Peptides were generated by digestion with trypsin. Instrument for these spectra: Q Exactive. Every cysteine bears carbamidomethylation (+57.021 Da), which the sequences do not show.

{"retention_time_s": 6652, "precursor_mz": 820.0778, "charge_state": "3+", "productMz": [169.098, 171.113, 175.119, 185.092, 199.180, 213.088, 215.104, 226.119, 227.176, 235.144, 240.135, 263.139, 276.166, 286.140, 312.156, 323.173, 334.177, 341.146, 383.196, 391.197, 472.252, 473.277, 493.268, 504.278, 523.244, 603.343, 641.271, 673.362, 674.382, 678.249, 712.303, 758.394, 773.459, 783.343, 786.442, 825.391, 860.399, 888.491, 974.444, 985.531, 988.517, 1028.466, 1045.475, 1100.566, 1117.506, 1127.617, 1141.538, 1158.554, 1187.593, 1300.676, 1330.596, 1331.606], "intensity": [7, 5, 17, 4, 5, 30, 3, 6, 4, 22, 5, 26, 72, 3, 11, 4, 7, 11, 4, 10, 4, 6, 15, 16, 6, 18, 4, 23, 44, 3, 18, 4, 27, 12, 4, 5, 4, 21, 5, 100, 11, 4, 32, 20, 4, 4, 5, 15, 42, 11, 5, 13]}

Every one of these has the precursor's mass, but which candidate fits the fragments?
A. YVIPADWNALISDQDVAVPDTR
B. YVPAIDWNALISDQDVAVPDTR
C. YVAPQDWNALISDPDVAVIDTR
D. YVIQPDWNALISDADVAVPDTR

The answer is YVAPQDWNALISDPDVAVIDTR, option C. Matched ions (b and y): 5 for A, 4 for B, 19 for C and 6 for D.

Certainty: confident, 99%
Assignments: int(AP) = 169.098, int(VA) = 171.113, y1 = 175.119, int(DP-CO) = 185.092, int(LI-CO) = 199.180, int(DP) = 213.088, int(DV) = 215.104, int(PQ) = 226.119, int(LI) = 227.176, a2 = 235.144, b2 = 263.139, y2 = 276.166, int(DVA) = 286.140, int(PDV) = 312.156, b3 = 334.177, int(PQD) = 341.146, int(PDVA) = 383.196, y3 = 391.197, y9(2+) = 493.268, y4 = 504.278, y5 = 603.343, int(PQDWN) = 641.271, y6 = 674.382, int(PQDWNA) = 712.303, y7 = 773.459, b7 = 860.399, y8 = 888.491, b8 = 974.444, y9 = 985.531, b9-NH3 = 1028.466, b9 = 1045.475, y10 = 1100.566, b10-NH3 = 1141.538, b10 = 1158.554, y11 = 1187.593, y12 = 1300.676